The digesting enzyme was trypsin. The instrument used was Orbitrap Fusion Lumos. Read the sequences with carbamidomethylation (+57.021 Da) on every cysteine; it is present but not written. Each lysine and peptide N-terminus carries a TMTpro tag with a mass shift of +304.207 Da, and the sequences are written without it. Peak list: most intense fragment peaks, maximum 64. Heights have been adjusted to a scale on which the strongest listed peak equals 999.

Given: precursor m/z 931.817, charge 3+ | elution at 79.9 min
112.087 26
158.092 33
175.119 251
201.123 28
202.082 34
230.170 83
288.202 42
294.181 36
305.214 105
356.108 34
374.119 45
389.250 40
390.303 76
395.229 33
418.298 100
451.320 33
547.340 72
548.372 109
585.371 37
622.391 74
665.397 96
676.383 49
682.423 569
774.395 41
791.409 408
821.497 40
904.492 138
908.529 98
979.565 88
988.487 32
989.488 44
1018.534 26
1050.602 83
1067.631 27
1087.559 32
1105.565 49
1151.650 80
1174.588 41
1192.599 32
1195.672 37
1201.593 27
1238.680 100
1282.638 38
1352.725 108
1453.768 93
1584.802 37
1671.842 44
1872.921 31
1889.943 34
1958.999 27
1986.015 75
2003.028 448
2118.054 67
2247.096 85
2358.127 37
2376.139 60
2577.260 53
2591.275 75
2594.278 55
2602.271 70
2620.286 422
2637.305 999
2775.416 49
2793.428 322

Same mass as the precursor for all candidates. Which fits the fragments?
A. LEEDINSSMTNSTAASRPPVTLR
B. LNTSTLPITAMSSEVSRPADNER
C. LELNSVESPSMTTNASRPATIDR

Answer: A (LEEDINSSMTNSTAASRPPVTLR). In terms of matched b and y ions, the counts are 19 for A, 3 for B and 5 for C.

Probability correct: 0.99
Ion assignments: {"imm R-NH3": 112.087, "y1-NH3": 158.092, "y1": 175.119, "internal VT": 201.123, "internal NS": 202.082, "y2": 288.202, "internal PPV": 294.181, "cleaved tag": 305.214, "internal EED-H2O": 356.108, "internal EED": 374.119, "y3": 389.250, "a1": 390.303, "internal PPVT": 395.229, "b1": 418.298, "b2": 547.340, "y5": 585.371, "y6-NH3": 665.397, "b3": 676.383, "y6": 682.423, "b4": 791.409, "y7-NH3": 821.497, "b5": 904.492, "y8-NH3": 908.529, "y9-NH3": 979.565, "b6": 1018.534, "y10-NH3": 1050.602, "y10": 1067.631, "b7-H2O": 1087.559, "b7": 1105.565, "y11-NH3": 1151.650, "b8-H2O": 1174.588, "b8": 1192.599, "y12-NH3": 1238.680, "y13-NH3": 1352.725, "y14-NH3": 1453.768, "y15-NH3": 1584.802, "y16-NH3": 1671.842, "y18-NH3": 1872.921, "y18": 1889.943, "y19-NH3": 1986.015, "y19": 2003.028, "y20": 2118.054, "y21": 2247.096, "y22-H2O": 2358.127, "y22": 2376.139, "b22-NH3": 2602.271, "parent": 2793.428}